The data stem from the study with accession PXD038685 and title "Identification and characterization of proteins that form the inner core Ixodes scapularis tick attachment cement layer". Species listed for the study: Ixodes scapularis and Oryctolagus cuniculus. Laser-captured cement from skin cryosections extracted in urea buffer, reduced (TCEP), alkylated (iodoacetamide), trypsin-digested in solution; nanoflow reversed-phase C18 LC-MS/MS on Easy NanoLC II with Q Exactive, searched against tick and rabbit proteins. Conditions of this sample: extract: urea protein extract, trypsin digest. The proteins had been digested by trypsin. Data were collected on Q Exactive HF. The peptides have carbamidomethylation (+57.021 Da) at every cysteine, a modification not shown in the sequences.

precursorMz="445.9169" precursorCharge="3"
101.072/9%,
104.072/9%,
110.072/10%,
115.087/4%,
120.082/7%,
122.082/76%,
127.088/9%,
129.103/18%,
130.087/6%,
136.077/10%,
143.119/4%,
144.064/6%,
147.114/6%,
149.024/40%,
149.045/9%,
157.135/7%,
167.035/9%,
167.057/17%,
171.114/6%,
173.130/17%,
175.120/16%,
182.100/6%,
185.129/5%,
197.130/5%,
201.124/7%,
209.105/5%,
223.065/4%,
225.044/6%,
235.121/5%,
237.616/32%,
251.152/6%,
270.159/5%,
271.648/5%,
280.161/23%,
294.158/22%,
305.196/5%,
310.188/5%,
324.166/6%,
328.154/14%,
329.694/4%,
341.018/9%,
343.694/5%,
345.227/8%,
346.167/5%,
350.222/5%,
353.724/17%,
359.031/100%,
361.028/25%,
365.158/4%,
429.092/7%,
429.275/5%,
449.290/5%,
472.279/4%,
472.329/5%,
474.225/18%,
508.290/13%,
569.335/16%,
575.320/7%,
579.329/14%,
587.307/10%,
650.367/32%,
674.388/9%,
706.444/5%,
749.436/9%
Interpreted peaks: 650.367 [y6]; 237.616 [b4^2]; 294.158 [b5^2]; 474.225 [b4]; 175.120 [y1]; 579.329 [y5]; 328.154 [b3-H2O]; 508.290 [y4]; 587.307 [b5]; 110.072 [H immonium]; 136.077 [Y immonium]; 101.072 [Q immonium]; 749.436 [y7]; 345.227 [y3]; 209.105 [b2]; 346.167 [b3]; 343.694 [b6^2]
Sequences that fit:
1) HAHQLVAAYGLR: confident
Calculated monoisotopic mass: 1334.7208 Da
Error: +6.1 ppm
Backbone bonds with an ion: 9 of 11
From protein: Putative vitellogenin-1 (A0A4D5RGV6)
Protein positions: 333-344
Organism: Ixodes scapularis
Neutral mass: 1334.729 Da
Order not fixed by the main ion series: H1-A2, G10-L11